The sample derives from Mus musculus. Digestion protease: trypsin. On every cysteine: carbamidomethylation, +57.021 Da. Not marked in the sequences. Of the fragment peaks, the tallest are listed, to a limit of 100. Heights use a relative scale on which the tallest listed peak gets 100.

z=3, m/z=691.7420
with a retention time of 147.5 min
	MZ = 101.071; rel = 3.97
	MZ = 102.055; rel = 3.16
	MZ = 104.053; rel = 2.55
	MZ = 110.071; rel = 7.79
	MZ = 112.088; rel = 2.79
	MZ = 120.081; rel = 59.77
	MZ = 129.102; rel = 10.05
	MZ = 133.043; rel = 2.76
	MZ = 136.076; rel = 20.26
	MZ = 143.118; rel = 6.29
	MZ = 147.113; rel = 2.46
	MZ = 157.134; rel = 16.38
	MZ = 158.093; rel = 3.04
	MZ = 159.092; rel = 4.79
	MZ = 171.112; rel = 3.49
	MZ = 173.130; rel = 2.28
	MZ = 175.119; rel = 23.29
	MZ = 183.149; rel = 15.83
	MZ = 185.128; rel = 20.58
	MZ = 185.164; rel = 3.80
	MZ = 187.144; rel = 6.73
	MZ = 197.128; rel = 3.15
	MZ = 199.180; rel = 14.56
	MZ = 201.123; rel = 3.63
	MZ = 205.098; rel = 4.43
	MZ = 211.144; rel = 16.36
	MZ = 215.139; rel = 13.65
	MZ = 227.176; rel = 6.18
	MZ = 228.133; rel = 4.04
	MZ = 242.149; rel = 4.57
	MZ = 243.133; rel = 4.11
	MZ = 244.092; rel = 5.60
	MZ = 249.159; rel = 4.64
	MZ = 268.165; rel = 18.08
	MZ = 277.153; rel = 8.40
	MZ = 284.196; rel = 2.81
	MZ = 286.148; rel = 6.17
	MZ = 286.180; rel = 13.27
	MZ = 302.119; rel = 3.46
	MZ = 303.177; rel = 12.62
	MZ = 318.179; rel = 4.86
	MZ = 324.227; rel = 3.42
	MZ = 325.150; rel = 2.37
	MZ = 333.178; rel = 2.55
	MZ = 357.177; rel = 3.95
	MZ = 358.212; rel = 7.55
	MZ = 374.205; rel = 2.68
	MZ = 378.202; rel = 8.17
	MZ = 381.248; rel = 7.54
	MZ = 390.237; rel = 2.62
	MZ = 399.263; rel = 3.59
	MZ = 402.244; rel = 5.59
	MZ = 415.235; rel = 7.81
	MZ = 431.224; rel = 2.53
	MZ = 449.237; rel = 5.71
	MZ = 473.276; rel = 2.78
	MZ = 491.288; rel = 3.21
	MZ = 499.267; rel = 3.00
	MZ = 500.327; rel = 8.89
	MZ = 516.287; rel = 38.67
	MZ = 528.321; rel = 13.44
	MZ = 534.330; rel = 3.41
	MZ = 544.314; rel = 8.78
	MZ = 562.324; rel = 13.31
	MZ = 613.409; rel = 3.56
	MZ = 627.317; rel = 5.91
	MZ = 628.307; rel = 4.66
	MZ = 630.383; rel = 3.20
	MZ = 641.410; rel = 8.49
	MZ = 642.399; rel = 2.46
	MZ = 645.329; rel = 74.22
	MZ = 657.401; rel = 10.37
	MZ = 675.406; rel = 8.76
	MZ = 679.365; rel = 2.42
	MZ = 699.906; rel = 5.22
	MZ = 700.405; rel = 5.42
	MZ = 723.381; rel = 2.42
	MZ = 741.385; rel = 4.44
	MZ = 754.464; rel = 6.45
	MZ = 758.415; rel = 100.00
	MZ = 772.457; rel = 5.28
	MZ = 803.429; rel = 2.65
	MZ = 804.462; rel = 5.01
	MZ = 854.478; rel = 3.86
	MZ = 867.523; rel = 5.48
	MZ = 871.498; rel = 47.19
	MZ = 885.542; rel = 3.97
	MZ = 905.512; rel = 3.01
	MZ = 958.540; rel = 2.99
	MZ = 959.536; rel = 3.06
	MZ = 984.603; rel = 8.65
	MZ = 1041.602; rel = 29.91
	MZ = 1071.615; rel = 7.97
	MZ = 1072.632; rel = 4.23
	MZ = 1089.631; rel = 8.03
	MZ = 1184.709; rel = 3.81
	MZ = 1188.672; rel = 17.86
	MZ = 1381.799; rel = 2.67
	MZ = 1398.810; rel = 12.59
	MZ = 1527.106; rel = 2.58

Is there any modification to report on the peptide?
Nope.

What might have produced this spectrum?
IATLYLPLFGLLIENVQR
Estimated probability: 99%

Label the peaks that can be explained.
imm. Q 101.071, imm. E 102.055, imm. R-NH3 112.088, imm. F 120.081, imm. Y 136.076, internal GL-CO 143.118, a2 157.134, y1-NH3 158.093, internal GL 171.112, y1 175.119, internal LP-CO 183.149, b2 185.128, internal TL-CO 187.144, internal TL-H2O 197.128, internal LL-CO 199.180, internal FG 205.098, internal LP 211.144, internal TL 215.139, internal LL 227.176, internal VQ 228.133, internal IE 243.133, internal EN 244.092, internal LY-CO 249.159, b3-H2O 268.165, internal LY 277.153, internal GLL 284.196, y2-NH3 286.148, b3 286.180, y2 303.177, internal LFG 318.179, internal LPL 324.227, internal IEN 357.177, internal PLF 358.212, internal YLP 374.205, internal TLY 378.202, b4-H2O 381.248, internal LYL 390.237, b4 399.263, y3 402.244, internal PLFG 415.235, internal ATLY 449.237, internal TLYL 491.288, y4-NH3 499.267, y4 516.287, internal PLFGL 528.321, a5 534.330, b5-H2O 544.314, b5 562.324, y5-H2O 627.317, y5-NH3 628.307, y5 645.329, b6-H2O 657.401, b6 675.406, y12++ 699.906, y12++ M+1 700.405, y6-NH3 741.385, y6 758.415, b7 772.457, y7-NH3 854.478, b8-H2O 867.523, y7 871.498, b8 885.542, y9 1041.602, b10-H2O 1071.615, b10 1089.631, b11-H2O 1184.709, y10 1188.672, y12 1398.810

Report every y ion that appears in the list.
y1, y2, y3, y4, y5, y6, y7, y9, y10 and y12.

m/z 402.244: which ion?
That's y3 at m/z 402.244, in other words the last 3 residues (VQR), charge 1+.